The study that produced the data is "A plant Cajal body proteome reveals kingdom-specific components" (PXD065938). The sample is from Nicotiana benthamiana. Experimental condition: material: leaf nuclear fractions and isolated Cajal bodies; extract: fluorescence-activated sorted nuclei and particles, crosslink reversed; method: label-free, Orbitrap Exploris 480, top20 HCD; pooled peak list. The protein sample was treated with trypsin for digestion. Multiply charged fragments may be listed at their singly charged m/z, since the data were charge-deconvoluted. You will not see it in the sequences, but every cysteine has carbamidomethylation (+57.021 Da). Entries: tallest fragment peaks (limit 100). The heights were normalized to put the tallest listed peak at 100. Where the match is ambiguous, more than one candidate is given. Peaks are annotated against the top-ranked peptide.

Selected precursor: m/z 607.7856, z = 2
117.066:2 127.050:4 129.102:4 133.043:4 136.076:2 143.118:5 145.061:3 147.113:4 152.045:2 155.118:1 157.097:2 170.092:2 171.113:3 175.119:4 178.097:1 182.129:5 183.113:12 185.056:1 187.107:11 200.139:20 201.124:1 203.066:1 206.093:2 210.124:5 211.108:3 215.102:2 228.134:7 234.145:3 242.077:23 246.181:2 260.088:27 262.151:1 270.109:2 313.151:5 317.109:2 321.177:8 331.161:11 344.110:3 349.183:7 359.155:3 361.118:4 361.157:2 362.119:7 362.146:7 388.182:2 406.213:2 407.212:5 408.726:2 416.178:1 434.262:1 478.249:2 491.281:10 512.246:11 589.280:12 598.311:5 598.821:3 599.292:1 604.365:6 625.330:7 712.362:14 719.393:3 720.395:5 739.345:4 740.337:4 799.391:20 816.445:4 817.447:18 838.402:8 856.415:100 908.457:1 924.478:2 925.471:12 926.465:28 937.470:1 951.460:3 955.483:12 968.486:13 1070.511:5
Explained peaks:
117.07: a2
127.05: b2-H2O
129.10: internal-VG-CO
136.08: imm. Y
145.06: b2
157.10: internal-VG
175.12: y1
183.11: internal-SL-H2O
185.06: internal-SD-H2O
187.11: internal-DV-CO
201.12: internal-SL
203.07: internal-SD
215.10: internal-DV
242.08: b3-H2O
260.09: b3
262.15: y2
331.16: a4
349.18: y3
359.16: b4
388.18: a5
416.18: b5
478.25: y9++
512.25: y4
625.33: y5
712.36: y6
799.39: y7
838.40: y8-H2O
856.42: y8
937.47: y9-H2O
955.48: y9
1070.51: y10
Call: GSDVGSSLYSSR [0.99]
PTMs: none | Formula: C49H79N15O21 | Calculated mass: 1213.5575 Da | Precursor mass error: -0.7 ppm | Share of listed intensity explained: 55% | Bonds covered: 10 of 11 | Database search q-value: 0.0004 | Measured neutral mass: 1213.557 Da